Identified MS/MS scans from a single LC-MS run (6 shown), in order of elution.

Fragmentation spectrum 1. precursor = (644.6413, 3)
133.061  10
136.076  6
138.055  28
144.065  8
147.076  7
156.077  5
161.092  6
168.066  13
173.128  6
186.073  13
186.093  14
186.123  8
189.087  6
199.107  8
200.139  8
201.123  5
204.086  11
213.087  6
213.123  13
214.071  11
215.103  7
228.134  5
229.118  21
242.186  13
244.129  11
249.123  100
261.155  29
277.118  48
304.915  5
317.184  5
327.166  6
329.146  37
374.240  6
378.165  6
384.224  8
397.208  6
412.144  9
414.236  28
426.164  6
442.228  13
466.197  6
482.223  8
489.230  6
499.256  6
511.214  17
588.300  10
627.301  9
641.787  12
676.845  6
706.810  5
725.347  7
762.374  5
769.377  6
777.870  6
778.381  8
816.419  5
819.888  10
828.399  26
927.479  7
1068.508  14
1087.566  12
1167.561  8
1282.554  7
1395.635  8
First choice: FETSDGKVHDEQGQLKN
Estimated probability: 0.99
Also possible: none found
Modifications: none
Theoretical neutral mass: 1930.9021 Da
Matched intensity: 38%
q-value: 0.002
Organism: Hermetia illucens
Assigned peaks:
133.061  10 "y1+"
136.076  6 "n/a"
138.055  28 "n/a"
144.065  8 "n/a"
147.076  7 "n/a"
156.077  5 "n/a"
161.092  6 "n/a"
168.066  13 "n/a"
173.128  6 "n/a"
186.073  13 "n/a"
186.093  14 "n/a"
186.123  8 "n/a"
189.087  6 "n/a"
199.107  8 "n/a"
200.139  8 "n/a"
201.123  5 "n/a"
204.086  11 "n/a"
213.087  6 "n/a"
213.123  13 "n/a"
214.071  11 "n/a"
215.103  7 "n/a"
228.134  5 "n/a"
229.118  21 "n/a"
242.186  13 "n/a"
244.129  11 "y2-NH3+"
249.123  100 "a2+"
261.155  29 "y2+"
277.118  48 "b2+"
304.915  5 "n/a"
317.184  5 "n/a"
327.166  6 "n/a"
329.146  37 "n/a"
374.240  6 "y3+"
378.165  6 "b3+"
384.224  8 "n/a"
397.208  6 "n/a"
412.144  9 "n/a"
414.236  28 "n/a"
426.164  6 "n/a"
442.228  13 "n/a"
466.197  6 "n/a"
482.223  8 "n/a"
489.230  6 "n/a"
499.256  6 "n/a"
511.214  17 "n/a"
588.300  10 "n/a"
627.301  9 "n/a"
641.787  12 "n/a"
676.845  6 "y12++"
706.810  5 "b13-H2O++"
725.347  7 "y13-H2O++"
762.374  5 "n/a"
769.377  6 "n/a"
777.870  6 "y14++"
778.381  8 "n/a"
816.419  5 "y7+"
819.888  10 "y15-NH3++"
828.399  26 "y15++"
927.479  7 "n/a"
1068.508  14 "y9+"
1087.566  12 "n/a"
1167.561  8 "y10+"
1282.554  7 "n/a"
1395.635  8 "n/a"

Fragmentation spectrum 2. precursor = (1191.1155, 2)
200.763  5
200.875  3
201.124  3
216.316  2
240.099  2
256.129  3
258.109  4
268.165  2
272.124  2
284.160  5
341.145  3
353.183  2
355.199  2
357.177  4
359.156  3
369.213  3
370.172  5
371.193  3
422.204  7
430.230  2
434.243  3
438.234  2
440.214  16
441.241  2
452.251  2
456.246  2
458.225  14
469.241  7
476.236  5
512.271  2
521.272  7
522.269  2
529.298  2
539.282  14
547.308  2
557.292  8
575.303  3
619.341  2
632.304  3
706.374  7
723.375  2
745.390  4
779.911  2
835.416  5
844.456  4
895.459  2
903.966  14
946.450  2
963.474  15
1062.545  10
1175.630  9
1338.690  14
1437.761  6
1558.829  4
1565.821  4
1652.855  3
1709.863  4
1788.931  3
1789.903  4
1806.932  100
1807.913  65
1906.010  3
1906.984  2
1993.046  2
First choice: VTTSSVPGSQVYLVQESRTITE
Estimated probability: 0.99
Also possible: none found
Modifications: none
Theoretical neutral mass: 2380.2122 Da
Matched intensity: 60%
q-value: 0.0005
Organism: Hermetia illucens
Assigned peaks:
200.763  5 "n/a"
200.875  3 "n/a"
201.124  3 "b2+"
216.316  2 "n/a"
240.099  2 "internal-QE-H2O"
256.129  3 "n/a"
258.109  4 "internal-QE"
268.165  2 "n/a"
272.124  2 "n/a"
284.160  5 "b3-H2O+"
341.145  3 "n/a"
353.183  2 "n/a"
355.199  2 "n/a"
357.177  4 "internal-VQE"
359.156  3 "n/a"
369.213  3 "n/a"
370.172  5 "internal-PGSQ"
371.193  3 "b4-H2O+"
422.204  7 "n/a"
430.230  2 "n/a"
434.243  3 "n/a"
438.234  2 "n/a"
440.214  16 "n/a"
441.241  2 "n/a"
452.251  2 "n/a"
456.246  2 "n/a"
458.225  14 "b5-H2O+"
469.241  7 "internal-PGSQV"
476.236  5 "b5+"
512.271  2 "n/a"
521.272  7 "n/a"
522.269  2 "n/a"
529.298  2 "n/a"
539.282  14 "n/a"
547.308  2 "a6+"
557.292  8 "b6-H2O+"
575.303  3 "b6+"
619.341  2 "y5+"
632.304  3 "internal-PGSQVY"
706.374  7 "y6+"
723.375  2 "n/a"
745.390  4 "n/a"
779.911  2 "n/a"
835.416  5 "y7+"
844.456  4 "n/a"
895.459  2 "y16-NH3++"
903.966  14 "y16++"
946.450  2 "y8-NH3+"
963.474  15 "y8+"
1062.545  10 "y9+"
1175.630  9 "y10+"
1338.690  14 "y11+"
1437.761  6 "y12+"
1558.829  4 "n/a"
1565.821  4 "y13+"
1652.855  3 "y14+"
1709.863  4 "y15+"
1788.931  3 "n/a"
1789.903  4 "y16-NH3+"
1806.932  100 "y16+"
1807.913  65 "n/a"
1906.010  3 "y17+"
1906.984  2 "n/a"
1993.046  2 "n/a"

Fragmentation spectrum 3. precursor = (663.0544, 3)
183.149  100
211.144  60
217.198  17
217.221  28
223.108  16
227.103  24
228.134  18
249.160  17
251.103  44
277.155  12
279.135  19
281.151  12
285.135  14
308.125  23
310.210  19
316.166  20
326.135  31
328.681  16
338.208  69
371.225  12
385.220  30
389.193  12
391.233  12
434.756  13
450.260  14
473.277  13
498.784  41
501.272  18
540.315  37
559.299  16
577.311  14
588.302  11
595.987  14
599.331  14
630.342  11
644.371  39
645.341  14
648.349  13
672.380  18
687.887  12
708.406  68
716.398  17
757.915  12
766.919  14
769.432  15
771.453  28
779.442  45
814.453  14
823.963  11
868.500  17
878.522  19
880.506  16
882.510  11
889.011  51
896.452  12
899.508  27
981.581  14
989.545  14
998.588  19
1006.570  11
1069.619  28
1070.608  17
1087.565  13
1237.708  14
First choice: LPPPGHIGLVQVAPAHGTLL
Estimated probability: 0.90
Also possible: none found
Modifications: none
Theoretical neutral mass: 1986.1415 Da
Matched intensity: 36%
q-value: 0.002
Organism: Hermetia illucens
Assigned peaks:
183.149  100 "a2+"
211.144  60 "b2+"
217.198  17 "n/a"
217.221  28 "n/a"
223.108  16 "n/a"
227.103  24 "n/a"
228.134  18 "n/a"
249.160  17 "n/a"
251.103  44 "n/a"
277.155  12 "n/a"
279.135  19 "n/a"
281.151  12 "n/a"
285.135  14 "n/a"
308.125  23 "n/a"
310.210  19 "n/a"
316.166  20 "n/a"
326.135  31 "n/a"
328.681  16 "n/a"
338.208  69 "n/a"
371.225  12 "n/a"
385.220  30 "b8++"
389.193  12 "internal-PPGH"
391.233  12 "n/a"
434.756  13 "n/a"
450.260  14 "n/a"
473.277  13 "n/a"
498.784  41 "n/a"
501.272  18 "n/a"
540.315  37 "y5+"
559.299  16 "internal-PPGHIG"
577.311  14 "internal-PAHGTL"
588.302  11 "n/a"
595.987  14 "n/a"
599.331  14 "b6+"
630.342  11 "n/a"
644.371  39 "n/a"
645.341  14 "n/a"
648.349  13 "n/a"
672.380  18 "n/a"
687.887  12 "n/a"
708.406  68 "y7+"
716.398  17 "n/a"
757.915  12 "n/a"
766.919  14 "n/a"
769.432  15 "b8+"
771.453  28 "n/a"
779.442  45 "y8+"
814.453  14 "n/a"
823.963  11 "n/a"
868.500  17 "n/a"
878.522  19 "n/a"
880.506  16 "y18-NH3++"
882.510  11 "n/a"
889.011  51 "y18++"
896.452  12 "n/a"
899.508  27 "n/a"
981.581  14 "b10+"
989.545  14 "y10-NH3+"
998.588  19 "n/a"
1006.570  11 "y10+"
1069.619  28 "n/a"
1070.608  17 "n/a"
1087.565  13 "n/a"
1237.708  14 "n/a"

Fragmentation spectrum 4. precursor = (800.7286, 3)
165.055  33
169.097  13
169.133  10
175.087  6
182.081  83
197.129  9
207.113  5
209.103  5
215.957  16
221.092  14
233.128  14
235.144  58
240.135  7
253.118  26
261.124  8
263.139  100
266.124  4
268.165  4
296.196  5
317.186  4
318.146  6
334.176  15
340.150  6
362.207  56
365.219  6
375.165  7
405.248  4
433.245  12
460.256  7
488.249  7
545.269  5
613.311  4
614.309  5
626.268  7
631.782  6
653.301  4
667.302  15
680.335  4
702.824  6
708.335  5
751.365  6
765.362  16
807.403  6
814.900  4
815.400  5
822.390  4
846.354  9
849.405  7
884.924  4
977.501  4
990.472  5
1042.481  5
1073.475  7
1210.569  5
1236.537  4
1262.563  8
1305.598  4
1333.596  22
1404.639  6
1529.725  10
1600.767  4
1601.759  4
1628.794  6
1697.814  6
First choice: VYVAPYGGLGYSSWGHAPVVSAY
Estimated probability: 0.90
Also possible: none found
Modifications: none
Theoretical neutral mass: 2399.1586 Da
Matched intensity: 62%
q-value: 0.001
Organism: Hermetia illucens
Assigned peaks:
165.055  33 "n/a"
169.097  13 "internal-AP"
169.133  10 "internal-PV-CO"
175.087  6 "n/a"
182.081  83 "y1+"
197.129  9 "internal-PV"
207.113  5 "n/a"
209.103  5 "internal-HA"
215.957  16 "n/a"
221.092  14 "internal-YG"
233.128  14 "internal-PY-CO"
235.144  58 "a2+"
240.135  7 "n/a"
253.118  26 "y2+"
261.124  8 "internal-PY"
263.139  100 "b2+"
266.124  4 "internal-GHA"
268.165  4 "internal-VAP"
296.196  5 "internal-PVV"
317.186  4 "n/a"
318.146  6 "internal-PYG"
334.176  15 "internal-YVA"
340.150  6 "y3+"
362.207  56 "b3+"
365.219  6 "n/a"
375.165  7 "internal-PYGG"
405.248  4 "a4+"
433.245  12 "b4+"
460.256  7 "n/a"
488.249  7 "internal-PYGGL"
545.269  5 "internal-PYGGLG"
613.311  4 "n/a"
614.309  5 "n/a"
626.268  7 "n/a"
631.782  6 "n/a"
653.301  4 "n/a"
667.302  15 "n/a"
680.335  4 "n/a"
702.824  6 "n/a"
708.335  5 "n/a"
751.365  6 "n/a"
765.362  16 "n/a"
807.403  6 "b8+"
814.900  4 "n/a"
815.400  5 "n/a"
822.390  4 "n/a"
846.354  9 "n/a"
849.405  7 "n/a"
884.924  4 "n/a"
977.501  4 "b10+"
990.472  5 "n/a"
1042.481  5 "n/a"
1073.475  7 "n/a"
1210.569  5 "n/a"
1236.537  4 "n/a"
1262.563  8 "n/a"
1305.598  4 "n/a"
1333.596  22 "n/a"
1404.639  6 "n/a"
1529.725  10 "n/a"
1600.767  4 "n/a"
1601.759  4 "n/a"
1628.794  6 "n/a"
1697.814  6 "n/a"

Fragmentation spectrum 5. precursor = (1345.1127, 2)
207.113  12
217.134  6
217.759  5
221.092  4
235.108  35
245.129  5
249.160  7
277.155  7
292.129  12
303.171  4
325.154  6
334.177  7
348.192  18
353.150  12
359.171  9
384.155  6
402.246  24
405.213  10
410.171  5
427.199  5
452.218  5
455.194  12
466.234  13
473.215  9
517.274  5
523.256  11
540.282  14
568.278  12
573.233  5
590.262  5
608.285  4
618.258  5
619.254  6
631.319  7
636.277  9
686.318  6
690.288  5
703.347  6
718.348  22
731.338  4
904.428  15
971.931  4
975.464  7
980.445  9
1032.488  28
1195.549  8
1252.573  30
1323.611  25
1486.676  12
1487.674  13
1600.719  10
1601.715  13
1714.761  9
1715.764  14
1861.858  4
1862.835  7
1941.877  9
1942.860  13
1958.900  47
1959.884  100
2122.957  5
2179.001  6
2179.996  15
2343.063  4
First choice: AYLYGYPFNNYAGYGAWSNDRNL
Estimated probability: 0.99
Also possible: none found
Modifications: none
Theoretical neutral mass: 2688.2034 Da
Matched intensity: 64%
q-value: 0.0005
Organism: Hermetia illucens
Assigned peaks:
207.113  12 "a2+"
217.134  6 "internal-PF-CO"
217.759  5 "n/a"
221.092  4 "internal-YG"
235.108  35 "b2+"
245.129  5 "internal-PF"
249.160  7 "internal-YL-CO"
277.155  7 "internal-YL"
292.129  12 "internal-YAG"
303.171  4 "n/a"
325.154  6 "n/a"
334.177  7 "internal-LYG"
348.192  18 "b3+"
353.150  12 "n/a"
359.171  9 "internal-PFN"
384.155  6 "internal-YGY"
402.246  24 "y3+"
405.213  10 "n/a"
410.171  5 "n/a"
427.199  5 "n/a"
452.218  5 "n/a"
455.194  12 "internal-YAGY"
466.234  13 "n/a"
473.215  9 "internal-PFNN"
517.274  5 "y4+"
523.256  11 "n/a"
540.282  14 "a5+"
568.278  12 "b5+"
573.233  5 "n/a"
590.262  5 "n/a"
608.285  4 "n/a"
618.258  5 "n/a"
619.254  6 "n/a"
631.319  7 "y5+"
636.277  9 "internal-PFNNY"
686.318  6 "n/a"
690.288  5 "n/a"
703.347  6 "a6+"
718.348  22 "y6+"
731.338  4 "b6+"
904.428  15 "y7+"
971.931  4 "n/a"
975.464  7 "b8+"
980.445  9 "n/a"
1032.488  28 "y9+"
1195.549  8 "y10+"
1252.573  30 "y11+"
1323.611  25 "y12+"
1486.676  12 "y13+"
1487.674  13 "y13+ isotope"
1600.719  10 "y14+"
1601.715  13 "y14+ isotope"
1714.761  9 "b15+"
1715.764  14 "b15+ isotope"
1861.858  4 "n/a"
1862.835  7 "n/a"
1941.877  9 "y17-NH3+"
1942.860  13 "n/a"
1958.900  47 "y17+"
1959.884  100 "n/a"
2122.957  5 "n/a"
2179.001  6 "n/a"
2179.996  15 "n/a"
2343.063  4 "n/a"

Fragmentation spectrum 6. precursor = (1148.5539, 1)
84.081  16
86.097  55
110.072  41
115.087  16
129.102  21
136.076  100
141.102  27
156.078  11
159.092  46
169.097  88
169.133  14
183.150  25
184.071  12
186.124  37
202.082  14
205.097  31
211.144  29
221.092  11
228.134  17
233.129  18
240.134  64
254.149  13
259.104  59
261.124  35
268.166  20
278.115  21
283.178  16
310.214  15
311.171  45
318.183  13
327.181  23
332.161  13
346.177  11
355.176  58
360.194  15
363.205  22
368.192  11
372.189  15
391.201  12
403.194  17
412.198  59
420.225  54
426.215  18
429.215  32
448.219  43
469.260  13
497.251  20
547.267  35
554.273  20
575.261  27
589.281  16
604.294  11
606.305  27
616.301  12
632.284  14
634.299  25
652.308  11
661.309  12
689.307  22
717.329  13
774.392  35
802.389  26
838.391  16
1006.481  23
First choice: AAPAWGYGGLW
Estimated probability: 0.99
Also possible: none found
Modifications: none
Theoretical neutral mass: 1147.5451 Da
Matched intensity: 43%
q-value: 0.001
Assigned peaks:
84.081  16 "n/a"
86.097  55 "immonium L/I"
110.072  41 "n/a"
115.087  16 "a2+"
129.102  21 "n/a"
136.076  100 "immonium Y"
141.102  27 "n/a"
156.078  11 "n/a"
159.092  46 "immonium W"
169.097  88 "n/a"
169.133  14 "n/a"
183.150  25 "n/a"
184.071  12 "n/a"
186.124  37 "n/a"
202.082  14 "n/a"
205.097  31 "y1+"
211.144  29 "n/a"
221.092  11 "n/a"
228.134  17 "internal-GGL"
233.129  18 "n/a"
240.134  64 "b3+"
254.149  13 "n/a"
259.104  59 "n/a"
261.124  35 "n/a"
268.166  20 "n/a"
278.115  21 "internal-GYG"
283.178  16 "a4+"
310.214  15 "n/a"
311.171  45 "b4+"
318.183  13 "y2+"
327.181  23 "n/a"
332.161  13 "n/a"
346.177  11 "n/a"
355.176  58 "internal-PAW"
360.194  15 "n/a"
363.205  22 "n/a"
368.192  11 "n/a"
372.189  15 "n/a"
391.201  12 "internal-YGGL"
403.194  17 "n/a"
412.198  59 "internal-PAWG"
420.225  54 "n/a"
426.215  18 "internal-APAW"
429.215  32 "n/a"
448.219  43 "n/a"
469.260  13 "a5+"
497.251  20 "b5+"
547.267  35 "n/a"
554.273  20 "b6+"
575.261  27 "internal-PAWGY"
589.281  16 "n/a"
604.294  11 "n/a"
606.305  27 "n/a"
616.301  12 "n/a"
632.284  14 "internal-PAWGYG"
634.299  25 "n/a"
652.308  11 "y6+"
661.309  12 "n/a"
689.307  22 "n/a"
717.329  13 "b7+"
774.392  35 "n/a"
802.389  26 "n/a"
838.391  16 "y7+"
1006.481  23 "y9+"

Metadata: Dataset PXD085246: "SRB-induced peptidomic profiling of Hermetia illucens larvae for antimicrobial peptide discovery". The specimen is from Hermetia illucens. The study looks for antimicrobial peptides that black soldier fly larvae make when challenged with the sulfate-reducing bacterium Desulfovibrio vulgaris. Fifth-instar larvae injected with D. vulgaris were compared with untreated control larvae by peptidomics, and upregulated peptides were screened as antimicrobial candidates. The sample: material: whole larvae; time: fifth-instar larvae, 24 h after challenge; treatment: untreated control; extract: 8 M urea lysate, ultrafiltration filtrate (peptides). Data were acquired on peptides that had not been treated with a protease. Instrument = Q Exactive HF-X; fragmentation = HCD.